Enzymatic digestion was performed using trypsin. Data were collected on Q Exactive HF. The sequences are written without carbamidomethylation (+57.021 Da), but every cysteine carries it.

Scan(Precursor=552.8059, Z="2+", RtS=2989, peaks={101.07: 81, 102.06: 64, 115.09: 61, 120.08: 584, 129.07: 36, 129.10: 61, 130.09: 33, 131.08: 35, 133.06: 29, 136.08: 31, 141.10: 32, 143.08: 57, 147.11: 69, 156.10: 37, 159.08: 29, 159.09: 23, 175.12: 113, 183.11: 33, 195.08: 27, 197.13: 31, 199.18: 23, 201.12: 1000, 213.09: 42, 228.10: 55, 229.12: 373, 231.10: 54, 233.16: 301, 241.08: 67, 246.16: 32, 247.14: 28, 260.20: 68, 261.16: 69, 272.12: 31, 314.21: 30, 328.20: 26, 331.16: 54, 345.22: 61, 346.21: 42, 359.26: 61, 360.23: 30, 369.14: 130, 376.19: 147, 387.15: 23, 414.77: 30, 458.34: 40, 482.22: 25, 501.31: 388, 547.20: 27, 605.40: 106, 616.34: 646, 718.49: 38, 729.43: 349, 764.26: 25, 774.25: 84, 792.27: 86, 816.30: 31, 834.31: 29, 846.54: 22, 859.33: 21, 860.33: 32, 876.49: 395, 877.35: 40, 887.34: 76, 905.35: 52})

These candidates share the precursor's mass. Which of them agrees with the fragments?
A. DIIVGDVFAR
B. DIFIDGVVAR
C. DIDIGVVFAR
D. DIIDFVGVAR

DIFIDGVVAR, candidate B.

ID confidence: 99%
Assignments: 175.12 -> y1, 246.16 -> y2, 345.22 -> y3, 501.31 -> y5, 616.34 -> y6, 729.43 -> y7, 876.49 -> y8, 229.12 -> b2, 376.19 -> b3, 328.20 -> y3-NH3, 201.12 -> a2, 233.16 -> internal IF-CO, 261.16 -> internal IF, 272.12 -> internal DGV, 120.08 -> imm F